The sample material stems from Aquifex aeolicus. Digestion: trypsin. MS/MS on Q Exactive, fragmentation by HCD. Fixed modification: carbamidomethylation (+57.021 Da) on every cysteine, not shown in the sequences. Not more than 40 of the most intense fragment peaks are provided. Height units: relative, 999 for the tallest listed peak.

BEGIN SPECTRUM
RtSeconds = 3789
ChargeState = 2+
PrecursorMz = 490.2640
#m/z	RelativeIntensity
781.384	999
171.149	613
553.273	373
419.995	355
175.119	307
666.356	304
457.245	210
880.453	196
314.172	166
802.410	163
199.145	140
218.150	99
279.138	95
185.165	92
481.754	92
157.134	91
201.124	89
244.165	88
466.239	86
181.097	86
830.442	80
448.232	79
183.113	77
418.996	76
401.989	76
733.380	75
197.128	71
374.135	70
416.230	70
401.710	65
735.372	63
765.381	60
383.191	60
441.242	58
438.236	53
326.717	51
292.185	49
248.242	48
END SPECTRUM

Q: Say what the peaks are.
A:
175.119 → y1
466.239 → y4
553.273 → y5
666.356 → y6
781.384 → y7
880.453 → y8
199.145 → b2
314.172 → b3
448.232 → y4-H2O
171.149 → a2
481.754 → precursor-NH3^2
183.113 → LS-H2O internal
201.124 → LS internal

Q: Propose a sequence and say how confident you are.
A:
  VVDLSGAYR	0.99

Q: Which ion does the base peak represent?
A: m/z 781.384 is assigned as y7, that is, the last 7 residues (DLSGAYR), charge 1+.